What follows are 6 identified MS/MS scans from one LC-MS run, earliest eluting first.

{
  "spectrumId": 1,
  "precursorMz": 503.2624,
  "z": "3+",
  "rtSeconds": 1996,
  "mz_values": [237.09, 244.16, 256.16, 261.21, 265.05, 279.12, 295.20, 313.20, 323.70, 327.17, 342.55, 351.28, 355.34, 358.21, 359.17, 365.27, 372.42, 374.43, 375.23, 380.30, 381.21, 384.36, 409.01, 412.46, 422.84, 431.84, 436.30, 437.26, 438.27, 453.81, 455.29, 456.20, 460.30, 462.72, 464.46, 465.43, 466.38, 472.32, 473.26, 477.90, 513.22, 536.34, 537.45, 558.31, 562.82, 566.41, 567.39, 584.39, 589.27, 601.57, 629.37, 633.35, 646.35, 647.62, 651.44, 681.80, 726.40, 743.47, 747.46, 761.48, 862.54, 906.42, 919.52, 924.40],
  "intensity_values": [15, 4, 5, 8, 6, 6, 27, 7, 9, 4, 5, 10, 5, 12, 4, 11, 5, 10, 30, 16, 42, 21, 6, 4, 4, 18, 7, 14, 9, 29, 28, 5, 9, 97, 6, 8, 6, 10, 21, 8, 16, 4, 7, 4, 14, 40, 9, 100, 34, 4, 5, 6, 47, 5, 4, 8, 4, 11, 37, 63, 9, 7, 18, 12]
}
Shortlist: {"TLC[+57.0215]LLC[+57.0215]TTLAWR": "fairly confident"}
Cleavages seen: 5 of 11; Precursor neutral mass: 1506.765 Da; Stretches of unproven order: T1-L2, T8-R12
Fragment matches: 323.70 y5++ | 365.27 y6-H2O++ | 374.43 y6++ | 375.23 b3 | 381.21 b6++ | 431.84 b7++ | 460.30 a4 | 473.26 b8-H2O++ | 601.57 b5 | 629.37 y5-NH3 | 646.35 y5 | 647.62 y10++ | 743.47 b6-H2O | 747.46 y6 | 761.48 b6 | 862.54 b7

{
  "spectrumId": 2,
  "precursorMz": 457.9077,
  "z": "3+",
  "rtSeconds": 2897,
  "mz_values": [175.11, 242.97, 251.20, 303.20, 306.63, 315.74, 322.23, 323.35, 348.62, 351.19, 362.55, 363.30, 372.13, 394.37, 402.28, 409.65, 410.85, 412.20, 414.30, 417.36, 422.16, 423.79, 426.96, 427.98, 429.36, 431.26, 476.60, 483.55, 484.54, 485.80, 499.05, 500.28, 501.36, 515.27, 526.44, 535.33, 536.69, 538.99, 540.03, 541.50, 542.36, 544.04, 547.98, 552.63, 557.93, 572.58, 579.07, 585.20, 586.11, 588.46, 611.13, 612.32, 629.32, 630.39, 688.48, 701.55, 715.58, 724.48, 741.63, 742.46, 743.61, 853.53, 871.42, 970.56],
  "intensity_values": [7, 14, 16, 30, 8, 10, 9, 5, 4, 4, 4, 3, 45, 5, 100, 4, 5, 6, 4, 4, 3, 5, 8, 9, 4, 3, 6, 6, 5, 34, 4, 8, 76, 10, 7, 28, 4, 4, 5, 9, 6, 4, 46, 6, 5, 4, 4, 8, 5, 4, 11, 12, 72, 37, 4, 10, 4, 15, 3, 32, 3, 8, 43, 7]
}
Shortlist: {"QEEIEIEVVQR": "confident"}
Cleavages seen: 8 of 10; Precursor neutral mass: 1370.701 Da; Stretches of unproven order: Q1-E2, E3-I4
Fragment matches: 175.11 y1 | 251.20 y4++ | 303.20 y2 | 315.74 y5++ | 372.13 y6++ or b6++ | 402.28 y3 | 485.80 b8++ | 500.28 b4 | 501.36 y4 | 535.33 b9++ | 557.93 y9++ | 612.32 b5-NH3 or y5-H2O | 629.32 b5 | 742.46 b6 | 871.42 b7 | 970.56 b8

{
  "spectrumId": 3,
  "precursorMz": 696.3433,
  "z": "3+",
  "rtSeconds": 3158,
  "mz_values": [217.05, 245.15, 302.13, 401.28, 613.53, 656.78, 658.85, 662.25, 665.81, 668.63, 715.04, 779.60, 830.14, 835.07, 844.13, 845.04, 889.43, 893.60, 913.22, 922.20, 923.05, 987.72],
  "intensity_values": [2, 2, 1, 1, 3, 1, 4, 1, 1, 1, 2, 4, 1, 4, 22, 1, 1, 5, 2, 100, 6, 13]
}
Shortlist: {"IMGVEEADEEEEIPQLKK": "fairly confident"}
Cleavages seen: 6 of 17; Precursor neutral mass: 2086.008 Da; Stretches of unproven order: E6-I13, P14-K18
Fragment matches: 217.05 a2 | 245.15 b2 | 613.53 y5 | 658.85 y17+++ | 779.60 y13++ | 835.07 y14-H2O++ | 844.13 y14++ | 893.60 y15++ | 922.20 y16++ | 987.72 y17++

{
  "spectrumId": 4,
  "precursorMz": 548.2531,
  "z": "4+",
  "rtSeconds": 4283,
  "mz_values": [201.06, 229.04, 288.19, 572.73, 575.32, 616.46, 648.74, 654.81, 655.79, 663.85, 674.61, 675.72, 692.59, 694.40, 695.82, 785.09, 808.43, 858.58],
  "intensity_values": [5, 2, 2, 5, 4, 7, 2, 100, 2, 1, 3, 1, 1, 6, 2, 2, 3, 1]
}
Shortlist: {"DIDMFSMC[+57.0215]EHHLVPFVGR": "fairly confident"}
Cleavages seen: 5 of 17; Precursor neutral mass: 2188.983 Da; Stretches of unproven order: D1-I2, F5-L12, P14-R18
Fragment matches: 201.06 a2 | 229.04 b2 | 288.19 y5++ | 572.73 y14+++ | 575.32 y5 | 616.46 y15+++ | 654.81 y16+++ | 674.61 y6 | 675.72 y6 isotope | 808.43 b13++

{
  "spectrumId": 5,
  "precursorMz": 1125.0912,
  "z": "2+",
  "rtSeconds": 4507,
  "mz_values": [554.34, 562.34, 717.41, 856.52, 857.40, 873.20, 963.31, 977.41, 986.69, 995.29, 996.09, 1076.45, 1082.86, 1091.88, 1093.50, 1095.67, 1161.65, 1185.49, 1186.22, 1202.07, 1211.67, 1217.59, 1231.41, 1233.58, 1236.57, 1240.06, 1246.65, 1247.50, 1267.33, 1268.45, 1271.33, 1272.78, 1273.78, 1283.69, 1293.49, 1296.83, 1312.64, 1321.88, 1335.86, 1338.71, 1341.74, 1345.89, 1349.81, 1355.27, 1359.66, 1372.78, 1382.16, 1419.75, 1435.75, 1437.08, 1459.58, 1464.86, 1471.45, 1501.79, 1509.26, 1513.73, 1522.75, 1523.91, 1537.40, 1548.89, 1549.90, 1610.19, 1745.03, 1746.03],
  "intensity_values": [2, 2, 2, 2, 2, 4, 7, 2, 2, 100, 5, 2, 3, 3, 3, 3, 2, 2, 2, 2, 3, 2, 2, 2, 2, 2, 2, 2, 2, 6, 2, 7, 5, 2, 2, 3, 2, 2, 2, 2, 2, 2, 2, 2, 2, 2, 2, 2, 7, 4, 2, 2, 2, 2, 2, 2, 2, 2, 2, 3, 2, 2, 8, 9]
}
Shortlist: {"FIPM[+15.9949]PVLYGVFLYMGASSLK": "fairly confident"}
Cleavages seen: 7 of 19; Precursor neutral mass: 2248.168 Da; Stretches of unproven order: F1-I2, P3-M4, P5-V6, G9-L12, Y13-M14, G15-K20
Fragment matches: 562.34 y6 | 856.52 y8 | 873.20 y16++ | 995.29 y18++ | 1272.78 y12 | 1273.78 y12 isotope | 1435.75 y13 | 1548.89 y14 | 1549.90 y14 isotope

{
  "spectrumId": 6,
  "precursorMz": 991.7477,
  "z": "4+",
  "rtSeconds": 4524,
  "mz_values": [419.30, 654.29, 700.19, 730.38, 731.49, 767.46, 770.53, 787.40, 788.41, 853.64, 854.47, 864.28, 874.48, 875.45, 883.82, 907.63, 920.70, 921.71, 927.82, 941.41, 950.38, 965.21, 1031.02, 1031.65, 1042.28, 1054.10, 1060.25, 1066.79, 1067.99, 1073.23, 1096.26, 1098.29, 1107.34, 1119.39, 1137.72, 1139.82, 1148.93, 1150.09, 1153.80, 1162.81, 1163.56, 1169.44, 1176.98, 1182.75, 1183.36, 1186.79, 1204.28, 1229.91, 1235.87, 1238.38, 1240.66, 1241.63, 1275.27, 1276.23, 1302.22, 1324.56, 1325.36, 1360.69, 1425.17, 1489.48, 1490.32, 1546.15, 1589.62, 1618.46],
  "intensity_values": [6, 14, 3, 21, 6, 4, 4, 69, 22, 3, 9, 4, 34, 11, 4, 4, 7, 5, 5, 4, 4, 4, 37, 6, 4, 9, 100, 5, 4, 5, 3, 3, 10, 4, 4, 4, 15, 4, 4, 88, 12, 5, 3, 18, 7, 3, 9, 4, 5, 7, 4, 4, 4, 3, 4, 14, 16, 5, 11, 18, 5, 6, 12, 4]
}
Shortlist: {"AEAFQMYQEAAQLDMLLEKLPQVAEEISGPLTSANK": "fairly confident"}
Cleavages seen: 11 of 35; Precursor neutral mass: 3962.962 Da; Stretches of unproven order: A1-F4, Q5-E9, Q12-M15, L16-L20, P21-Q22, A24-I27, P30-K36
Fragment matches: 730.38 y7 | 731.49 y7 isotope | 787.40 y8 | 788.41 y8 isotope | 874.48 y9 | 875.45 y9 isotope | 1098.29 b9 | 1119.39 y21++ | 1162.81 b20++ | 1169.44 b10 | 1182.75 y32+++ | 1240.66 b11 | 1275.27 b22++ | 1324.56 b23++ | 1489.48 b26++ or y28-H2O++ | 1589.62 b28++

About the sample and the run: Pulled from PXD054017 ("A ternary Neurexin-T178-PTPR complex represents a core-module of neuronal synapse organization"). Species listed for the study: Mus musculus and Rattus norvegicus. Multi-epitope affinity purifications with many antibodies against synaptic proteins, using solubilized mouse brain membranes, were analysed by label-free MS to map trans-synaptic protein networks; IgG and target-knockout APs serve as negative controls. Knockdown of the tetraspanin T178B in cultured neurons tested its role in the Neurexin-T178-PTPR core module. Experimental condition: material: brain membrane fraction; treatment: affinity purification with anti-TAFA2; method: Orbitrap Elite, CID top10. Peptides were generated by digestion with trypsin. Frag. method: CID. Fragment m/z values are accurate only to about 0.5.